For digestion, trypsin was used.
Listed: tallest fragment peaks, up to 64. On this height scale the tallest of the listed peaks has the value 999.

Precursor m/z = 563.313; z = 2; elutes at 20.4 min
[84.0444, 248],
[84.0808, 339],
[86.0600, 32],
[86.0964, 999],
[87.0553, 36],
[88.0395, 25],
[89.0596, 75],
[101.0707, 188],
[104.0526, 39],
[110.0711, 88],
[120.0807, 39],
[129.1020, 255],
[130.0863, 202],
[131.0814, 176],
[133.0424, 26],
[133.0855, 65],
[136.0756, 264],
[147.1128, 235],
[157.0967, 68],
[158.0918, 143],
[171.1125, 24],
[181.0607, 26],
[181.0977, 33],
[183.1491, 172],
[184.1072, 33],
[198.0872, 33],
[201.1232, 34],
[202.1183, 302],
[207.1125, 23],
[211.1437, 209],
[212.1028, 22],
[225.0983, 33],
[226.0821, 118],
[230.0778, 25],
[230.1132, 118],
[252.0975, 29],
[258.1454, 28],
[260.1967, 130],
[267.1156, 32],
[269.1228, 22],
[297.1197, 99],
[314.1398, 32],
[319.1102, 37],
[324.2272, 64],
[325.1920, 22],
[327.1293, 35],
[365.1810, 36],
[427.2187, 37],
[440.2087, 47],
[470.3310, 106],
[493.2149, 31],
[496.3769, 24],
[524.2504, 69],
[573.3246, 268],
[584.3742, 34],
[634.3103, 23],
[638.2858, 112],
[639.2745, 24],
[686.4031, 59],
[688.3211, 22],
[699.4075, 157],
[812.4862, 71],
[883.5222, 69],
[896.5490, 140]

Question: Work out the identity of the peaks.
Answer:
ion	m/z
y1 +K	147.11
y2 +I	260.20
y4 +PL	470.33
y5 +N	584.37
y6 +D	699.41
y7 +L	812.49
y8 +A	883.52
b3 +QNA	314.14
y1-H2O	129.10
y1-NH3	130.09
b2-H2O	225.10
b2-NH3	226.08
b3-NH3	297.12
b5-H2O	524.25
b6-H2O	638.29
b6-NH3	639.27
a1	101.07
PL-CO internal	183.15
NP-CO internal	184.11
PL internal	211.14
NP internal	212.10
DN internal	230.08
PLI internal	324.23
DNP internal	327.13
immonium Q-NH3	84.04
immonium K-NH3	84.08
immonium L/I	86.10
immonium N	87.06
immonium D	88.04

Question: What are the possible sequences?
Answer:
1. QNALDNPLIK, 0.90

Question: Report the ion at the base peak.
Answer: Assignment for m/z 86.0964: immonium L/I, i.e. the immonium ion of leucine or isoleucine.

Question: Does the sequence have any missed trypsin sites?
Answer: Missed sites: 0.